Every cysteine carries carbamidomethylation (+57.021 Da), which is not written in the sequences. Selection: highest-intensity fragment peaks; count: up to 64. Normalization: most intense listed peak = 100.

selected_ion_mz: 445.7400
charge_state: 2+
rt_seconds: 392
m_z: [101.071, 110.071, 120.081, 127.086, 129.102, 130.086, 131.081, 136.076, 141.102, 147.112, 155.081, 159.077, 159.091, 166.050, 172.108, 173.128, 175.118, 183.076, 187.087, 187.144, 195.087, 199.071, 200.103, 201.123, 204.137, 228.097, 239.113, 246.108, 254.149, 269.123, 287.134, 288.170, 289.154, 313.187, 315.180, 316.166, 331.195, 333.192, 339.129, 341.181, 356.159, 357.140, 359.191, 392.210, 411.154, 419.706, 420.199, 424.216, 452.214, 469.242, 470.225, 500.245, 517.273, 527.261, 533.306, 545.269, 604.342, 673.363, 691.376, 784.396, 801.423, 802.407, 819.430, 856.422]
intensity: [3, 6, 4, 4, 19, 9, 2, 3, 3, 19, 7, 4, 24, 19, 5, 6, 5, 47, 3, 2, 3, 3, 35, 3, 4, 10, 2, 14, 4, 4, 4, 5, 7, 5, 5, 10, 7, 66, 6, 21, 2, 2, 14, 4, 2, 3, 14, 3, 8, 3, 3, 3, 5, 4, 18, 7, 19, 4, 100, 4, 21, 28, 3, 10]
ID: AQSASLWK
Est. probability: 0.99
Next best: nothing close
Modifications: none; Chemical formula: C40H63N11O12; Calculated monoisotopic mass: 889.4658 Da; Explained intensity: 71%; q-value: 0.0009
Peak identities:
immonium Q: 101.071
y1-H2O: 129.102
y1-NH3: 130.086
internal-SA-CO: 131.081
y1: 147.112
internal-SA: 159.077
immonium W: 159.091
a2: 172.108
internal-SL-CO: 173.128
b2-NH3: 183.076
b2: 200.103
internal-SL: 201.123
internal-SAS-H2O: 228.097
internal-SAS: 246.108
b3-H2O: 269.123
b3: 287.134
y2-H2O: 315.180
y2-NH3: 316.166
y2: 333.192
internal-SASL: 359.191
y4: 533.306
y5: 604.342
y6-H2O: 673.363
y6: 691.376
y7-H2O: 801.423
y7-NH3: 802.407
y7: 819.430

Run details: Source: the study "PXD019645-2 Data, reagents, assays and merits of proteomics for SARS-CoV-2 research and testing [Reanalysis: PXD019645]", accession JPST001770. The proteins were cleaved with trypsin. The spectra were recorded on Orbitrap Fusion Lumos.